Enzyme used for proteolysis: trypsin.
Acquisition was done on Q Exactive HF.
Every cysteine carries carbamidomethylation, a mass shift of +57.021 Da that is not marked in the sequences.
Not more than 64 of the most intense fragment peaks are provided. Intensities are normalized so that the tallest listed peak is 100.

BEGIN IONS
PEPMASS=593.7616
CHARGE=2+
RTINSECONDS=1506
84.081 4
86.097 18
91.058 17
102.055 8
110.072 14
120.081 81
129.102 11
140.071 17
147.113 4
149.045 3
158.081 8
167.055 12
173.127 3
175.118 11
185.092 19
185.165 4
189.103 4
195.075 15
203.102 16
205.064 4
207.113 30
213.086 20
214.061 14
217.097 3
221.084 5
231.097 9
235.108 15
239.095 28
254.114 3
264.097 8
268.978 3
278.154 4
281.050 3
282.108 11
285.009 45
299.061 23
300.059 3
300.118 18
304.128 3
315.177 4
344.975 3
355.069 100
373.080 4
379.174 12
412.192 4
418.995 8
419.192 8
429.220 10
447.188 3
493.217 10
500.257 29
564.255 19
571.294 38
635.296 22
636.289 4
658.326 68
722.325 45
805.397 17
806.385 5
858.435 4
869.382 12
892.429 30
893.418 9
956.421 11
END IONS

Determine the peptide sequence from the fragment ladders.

The precursor m/z of 593.7616 at charge 2+ translates to a neutral mass of 1185.509 Da.

y ladder (C-terminus first), start = water + proton (19.018):
y1 175.118: +156.100 = R
y3 379.174: +204.056 = a gap consistent with G + M(+15.99)
y4 493.217: +114.043 = N
y5 564.255: +71.038 = A
y6 635.296: +71.041 = A
y7 722.325: +87.029 = S
y8 869.382: +147.057 = F
y9 956.421: +87.039 = S
Between the last y ion and the whole peptide (MH+): 230.09 = a gap consistent with E + T, or M + V

The steps fix <gap 230.09>SFSAAN<gap 204.056>R, where a mass stands for residues that they leave open.

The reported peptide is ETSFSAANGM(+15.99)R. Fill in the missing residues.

ET accounts for the 230.09 gap (calc. 230.090).
GM(+15.99) accounts for the 204.056 gap (calc. 204.057).
The whole peptide comes to 1185.508 Da, against 1185.509 measured.

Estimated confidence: 99%
Ion assignments: 175.118 -> y1, 379.174 -> y3, 493.217 -> y4, 564.255 -> y5, 635.296 -> y6, 722.325 -> y7, 869.382 -> y8, 956.421 -> y9, 231.097 -> b2, 315.177 -> y3-CH4SO, 429.220 -> y4-CH4SO, 500.257 -> y5-CH4SO, 571.294 -> y6-CH4SO, 658.326 -> y7-CH4SO, 805.397 -> y8-CH4SO, 892.429 -> y9-CH4SO, 213.086 -> b2-H2O, 300.118 -> b3-H2O, 447.188 -> b4-H2O, 102.055 -> a1, 203.102 -> a2, 120.081 -> Imm-F